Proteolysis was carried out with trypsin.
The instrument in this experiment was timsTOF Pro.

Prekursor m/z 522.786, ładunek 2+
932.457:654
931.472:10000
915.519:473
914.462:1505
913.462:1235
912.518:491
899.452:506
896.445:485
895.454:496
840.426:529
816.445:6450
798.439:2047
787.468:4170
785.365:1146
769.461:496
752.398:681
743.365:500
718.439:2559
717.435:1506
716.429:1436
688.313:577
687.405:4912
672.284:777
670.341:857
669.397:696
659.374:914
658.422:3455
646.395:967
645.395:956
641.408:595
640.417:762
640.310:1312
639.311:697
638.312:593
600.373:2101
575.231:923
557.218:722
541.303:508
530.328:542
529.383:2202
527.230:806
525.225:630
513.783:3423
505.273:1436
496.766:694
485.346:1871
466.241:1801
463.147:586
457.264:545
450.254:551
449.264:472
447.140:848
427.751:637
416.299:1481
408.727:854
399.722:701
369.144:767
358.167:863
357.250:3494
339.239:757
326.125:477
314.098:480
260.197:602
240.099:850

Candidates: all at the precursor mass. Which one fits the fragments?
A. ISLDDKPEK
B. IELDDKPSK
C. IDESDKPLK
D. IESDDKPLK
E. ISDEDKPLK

Choice C, IDESDKPLK. Counting the matched b and y ions gives 2 for A, 2 for B, 11 for C, 8 for D and 8 for E.

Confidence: 0.99
Fragment ions:
  260.197 y2
  357.250 y3
  485.346 y4
  600.373 y5
  687.405 y6
  816.445 y7
  408.727 y7^2
  931.472 y8
  466.241 y8^2
  688.313 b6
  785.365 b7
  339.239 y3-H2O
  669.397 y6-H2O
  798.439 y7-H2O
  399.722 y7-H2O^2
  913.462 y8-H2O
  513.783 p-H2O^2
  447.140 internal DESD
Probably mixed in: MGHAGAIISGK (2+, m/z 521.28): b6 525.225, b7 638.312, y7 645.395, y8 716.429